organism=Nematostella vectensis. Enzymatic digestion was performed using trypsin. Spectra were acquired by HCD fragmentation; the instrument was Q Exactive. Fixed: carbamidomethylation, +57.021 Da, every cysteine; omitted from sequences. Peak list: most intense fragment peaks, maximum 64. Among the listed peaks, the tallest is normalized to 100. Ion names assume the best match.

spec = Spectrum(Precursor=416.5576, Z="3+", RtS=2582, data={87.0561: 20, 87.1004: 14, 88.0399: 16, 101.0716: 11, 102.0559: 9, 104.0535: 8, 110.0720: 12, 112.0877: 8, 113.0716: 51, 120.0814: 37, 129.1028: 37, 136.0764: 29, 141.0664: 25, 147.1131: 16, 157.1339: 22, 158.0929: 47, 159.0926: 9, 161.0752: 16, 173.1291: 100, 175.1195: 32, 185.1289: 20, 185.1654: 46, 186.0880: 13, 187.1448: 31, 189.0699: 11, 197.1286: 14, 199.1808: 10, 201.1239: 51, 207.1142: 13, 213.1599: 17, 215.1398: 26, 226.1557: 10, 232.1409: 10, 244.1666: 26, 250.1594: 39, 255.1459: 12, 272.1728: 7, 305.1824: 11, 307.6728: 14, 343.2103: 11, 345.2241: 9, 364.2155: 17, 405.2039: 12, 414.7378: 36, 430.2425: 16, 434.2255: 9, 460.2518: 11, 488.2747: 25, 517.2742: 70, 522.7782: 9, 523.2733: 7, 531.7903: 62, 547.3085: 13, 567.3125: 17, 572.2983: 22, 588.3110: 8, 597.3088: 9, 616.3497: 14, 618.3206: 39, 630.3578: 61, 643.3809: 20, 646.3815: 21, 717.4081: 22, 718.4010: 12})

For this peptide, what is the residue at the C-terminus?
That is arginine (R).

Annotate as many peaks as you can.
175.1195,y1 +R
343.2103,y3 +PA
250.1594,y4(2+) +R
307.6728,y5(2+) +D
364.2155,y6(2+) +I
414.7378,y7(2+) +T
488.2747,y8(2+) +F
531.7903,y9(2+) +S
567.3125,y10(2+) +A
186.0880,b2 +NA
597.3088,y5-NH3
523.2733,y9-NH3(2+)
87.0561,a1
158.0929,a2
88.0399,D immonium
112.0877,R-NH3 immonium
120.0814,F immonium

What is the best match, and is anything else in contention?
NASFTIDRPAR (confident)